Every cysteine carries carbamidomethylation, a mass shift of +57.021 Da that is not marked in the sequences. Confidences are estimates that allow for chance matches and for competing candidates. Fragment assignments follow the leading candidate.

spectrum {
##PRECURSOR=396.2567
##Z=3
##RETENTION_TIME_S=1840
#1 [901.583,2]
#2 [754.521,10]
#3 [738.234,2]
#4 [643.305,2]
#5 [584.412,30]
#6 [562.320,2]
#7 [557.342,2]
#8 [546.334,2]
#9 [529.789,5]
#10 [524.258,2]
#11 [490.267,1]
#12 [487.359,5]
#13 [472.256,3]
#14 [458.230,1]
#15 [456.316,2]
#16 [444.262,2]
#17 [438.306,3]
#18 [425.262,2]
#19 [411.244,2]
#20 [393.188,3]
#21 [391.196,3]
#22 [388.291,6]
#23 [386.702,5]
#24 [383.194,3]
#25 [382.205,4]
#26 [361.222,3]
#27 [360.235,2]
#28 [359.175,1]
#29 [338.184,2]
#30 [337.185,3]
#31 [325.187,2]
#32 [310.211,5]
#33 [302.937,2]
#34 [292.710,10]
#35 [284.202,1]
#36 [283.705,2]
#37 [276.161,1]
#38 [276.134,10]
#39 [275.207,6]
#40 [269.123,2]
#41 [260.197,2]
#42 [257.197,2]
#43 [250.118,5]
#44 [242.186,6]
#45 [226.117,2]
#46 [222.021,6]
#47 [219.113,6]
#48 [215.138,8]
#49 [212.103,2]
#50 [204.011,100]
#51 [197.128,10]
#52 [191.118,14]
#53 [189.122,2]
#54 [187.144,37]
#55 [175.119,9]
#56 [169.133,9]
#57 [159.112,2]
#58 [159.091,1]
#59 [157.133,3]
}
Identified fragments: 187.144 a(2) | 584.412 y(5) | 754.521 y(7) | 292.710 y(5)++ | 276.134 internal-AFG | 197.128 b(2)-H2O | 215.138 b(2) | 388.291 y(3) | 275.207 y(2) | 487.359 y(4) | 310.211 internal-IPV | 472.256 b(5)-H2O | 438.306 internal-PVLK | 257.197 y(2)-H2O | 901.583 y(8) | 490.267 b(5)
Best match: TLAFGIPVLKK
How sure: very high
Lower-ranked matches: none in contention
Molecular formula: C58H99N13O13
Calculated monoisotopic mass: 1185.7485 Da
Mass error: -0.2 ppm
Share of listed intensity explained: 39%
Backbone bonds with an ion: 8 of 10
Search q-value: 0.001
Measured neutral mass: 1185.748 Da
Stretches of unproven order: T1-L2

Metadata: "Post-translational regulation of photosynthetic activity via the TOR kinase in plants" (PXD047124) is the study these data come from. The material is from Nicotiana benthamiana. Experimental condition: material: leaf; treatment: vehicle (DMSO). Protease: trypsin. Setup: Q Exactive, HCD.